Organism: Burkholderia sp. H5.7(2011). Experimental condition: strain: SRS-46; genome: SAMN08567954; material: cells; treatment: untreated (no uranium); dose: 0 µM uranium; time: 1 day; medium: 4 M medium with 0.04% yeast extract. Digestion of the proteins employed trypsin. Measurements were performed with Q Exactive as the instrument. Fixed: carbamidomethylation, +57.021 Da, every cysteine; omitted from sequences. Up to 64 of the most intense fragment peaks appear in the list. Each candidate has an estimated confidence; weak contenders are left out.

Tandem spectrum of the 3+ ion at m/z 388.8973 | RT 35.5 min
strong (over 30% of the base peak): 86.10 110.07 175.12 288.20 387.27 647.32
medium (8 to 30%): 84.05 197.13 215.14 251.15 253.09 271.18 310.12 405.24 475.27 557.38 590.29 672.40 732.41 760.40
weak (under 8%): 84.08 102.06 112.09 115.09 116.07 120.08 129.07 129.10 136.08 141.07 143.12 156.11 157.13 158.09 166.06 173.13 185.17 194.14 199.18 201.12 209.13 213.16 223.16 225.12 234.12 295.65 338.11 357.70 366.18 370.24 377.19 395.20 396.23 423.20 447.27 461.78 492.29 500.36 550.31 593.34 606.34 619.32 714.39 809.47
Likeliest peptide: ELLHDGLVLR (0.99)
Modifications: none | Precursor mass error: +3.3 ppm | Matched intensity: 83%
Assigned peaks:
86.10  Imm-L/I
288.20  y2+
387.27  y3+
647.32  b6-H2O+
175.12  y1+
110.07  Imm-H
590.29  b5-H2O+
672.40  y6+
405.24  y7++
557.38  y5+
251.15  int. LH
271.18  y2-NH3+
215.14  a2+
84.05  Imm-E-H2O
475.27  b4-H2O+
760.40  b7-H2O+
310.12  int. HDG
253.09  int. HD
185.17  int. LV-CO
158.09  y1-NH3+
423.20  int. LHDG
223.16  int. LH-CO
194.14  y3++
461.78  y8++
102.06  a1+
213.16  int. LV
500.36  y4+
366.18  int. LHD
295.65  b5-H2O++
396.23  y7-H2O++
370.24  y3-NH3+
809.47  y7+
225.12  b2-H2O+
112.09  Imm-R-NH3